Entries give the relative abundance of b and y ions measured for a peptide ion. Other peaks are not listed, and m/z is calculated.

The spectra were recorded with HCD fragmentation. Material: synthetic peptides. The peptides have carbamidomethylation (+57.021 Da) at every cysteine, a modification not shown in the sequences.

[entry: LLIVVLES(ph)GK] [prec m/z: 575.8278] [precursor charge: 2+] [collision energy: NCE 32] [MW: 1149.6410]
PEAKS
147.1128 : 67.0 (y1+);
227.1754 : 100.0 (b2+);
340.2595 : 29.0 (b3+);
371.1326 : 8.0 (y3+);
439.3279 : 8.0 (b4+);
500.1752 : 7.0 (y4+);
613.2593 : 21.0 (y5+);
712.3277 : 53.0 (y6+);
811.3961 : 46.0 (y7+);
924.4802 : 44.0 (y8+);
1037.5642 : 8.0 (y9+)

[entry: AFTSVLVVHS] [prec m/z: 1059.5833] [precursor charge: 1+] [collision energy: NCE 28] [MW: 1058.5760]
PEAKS
219.1128 : 5.0 (b2+);
243.1088 : 93.0 (y2+);
320.1605 : 10.0 (b3+);
342.1772 : 70.0 (y3+);
407.1925 : 10.0 (b4+);
441.2456 : 46.0 (y4+);
506.2609 : 49.0 (b5+);
554.3297 : 45.0 (y5+);
619.3450 : 99.0 (b6+);
653.3981 : 7.0 (y6+);
718.4134 : 100.0 (b7+);
740.4301 : 8.0 (y7+);
817.4818 : 38.0 (b8+);
841.4778 : 10.0 (y8+);
954.5407 : 57.0 (b9+)

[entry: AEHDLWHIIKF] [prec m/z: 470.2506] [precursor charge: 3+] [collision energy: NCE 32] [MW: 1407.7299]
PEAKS
166.0863 : 100.0 (y1+);
201.0870 : 17.0 (b2+);
294.1812 : 52.0 (y2+);
329.2078 : 13.0 (y5++);
407.2653 : 12.0 (y3+);
445.2012 : 38.0 (b7++);
453.1729 : 28.0 (b4+);
501.7432 : 22.0 (b8++);
520.3494 : 11.0 (y4+);
566.2569 : 31.0 (b5+);
604.8324 : 13.0 (y9++);
657.4083 : 13.0 (y5+);
752.3362 : 23.0 (b6+);
889.3951 : 16.0 (b7+)

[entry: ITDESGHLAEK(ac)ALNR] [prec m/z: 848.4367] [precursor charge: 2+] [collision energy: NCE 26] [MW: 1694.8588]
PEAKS
175.1190 : 12.0 (y1+);
215.1390 : 8.0 (b2+);
289.1619 : 13.0 (y2+);
330.1660 : 6.0 (b3+);
402.2459 : 12.0 (y3+);
459.2086 : 3.0 (b4+);
473.2831 : 24.0 (y4+);
546.2406 : 2.0 (b5+);
547.3093 : 20.0 (y9++);
575.8200 : 12.0 (y10++);
603.2620 : 2.0 (b6+);
619.3360 : 26.0 (y11++);
643.3886 : 28.0 (y5+);
647.8173 : 2.0 (b12++);
683.8573 : 42.0 (y12++);
740.3210 : 46.0 (b7+);
741.3708 : 58.0 (y13++);
772.4312 : 34.0 (y6+);
791.8947 : 56.0 (y14++);
843.4683 : 100.0 (y7+);
853.4050 : 54.0 (b8+);
924.4421 : 26.0 (b9+);
956.5524 : 62.0 (y8+);
1053.4847 : 17.0 (b10+);
1093.6113 : 21.0 (y9+);
1150.6327 : 29.0 (y10+);
1223.5902 : 15.0 (b11+);
1237.6648 : 26.0 (y11+);
1294.6273 : 11.0 (b12+);
1407.7114 : 9.0 (b13+);
1481.7343 : 10.0 (y13+);
1521.7544 : 6.0 (b14+)

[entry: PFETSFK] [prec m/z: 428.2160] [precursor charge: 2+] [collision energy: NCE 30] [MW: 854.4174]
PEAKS
147.1128 : 25.0 (y1+);
245.1284 : 14.0 (b2+);
294.1812 : 23.0 (y2+);
562.2507 : 4.0 (b5+);
611.3035 : 78.0 (y5+);
758.3719 : 100.0 (y6+)

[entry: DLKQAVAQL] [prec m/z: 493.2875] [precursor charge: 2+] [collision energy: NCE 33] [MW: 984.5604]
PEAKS
132.1019 : 54.0 (y1+);
229.1183 : 12.0 (b2+);
260.1605 : 25.0 (y2+);
278.6581 : 7.0 (b5++);
328.1923 : 29.0 (b6++);
331.1976 : 13.0 (y3+);
357.2133 : 12.0 (b3+);
363.7109 : 8.0 (b7++);
485.2718 : 27.0 (b4+);
556.3090 : 100.0 (b5+);
655.3774 : 75.0 (b6+);
726.4145 : 32.0 (b7+);
757.4567 : 14.0 (y7+);
854.4730 : 8.0 (b8+)

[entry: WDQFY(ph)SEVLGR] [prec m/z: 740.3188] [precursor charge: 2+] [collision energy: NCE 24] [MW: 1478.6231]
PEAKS
175.1190 : 14.0 (y1+);
232.1404 : 67.0 (y2+);
302.1135 : 30.0 (b2+);
345.2245 : 67.0 (y3+);
430.1721 : 44.0 (b3+);
444.2929 : 19.0 (y4+);
573.3355 : 15.0 (y5+);
577.2405 : 16.0 (b4+);
589.7657 : 100.0 (y9++);
647.2792 : 19.0 (y10++);
660.3675 : 48.0 (y6+);
820.2702 : 10.0 (b5+);
903.3972 : 76.0 (y7+);
1036.3448 : 5.0 (b7+);
1050.4656 : 97.0 (y8+);
1135.4132 : 17.0 (b8+);
1178.5242 : 11.0 (y9+);
1248.4973 : 11.0 (b9+);
1293.5511 : 38.0 (y10+)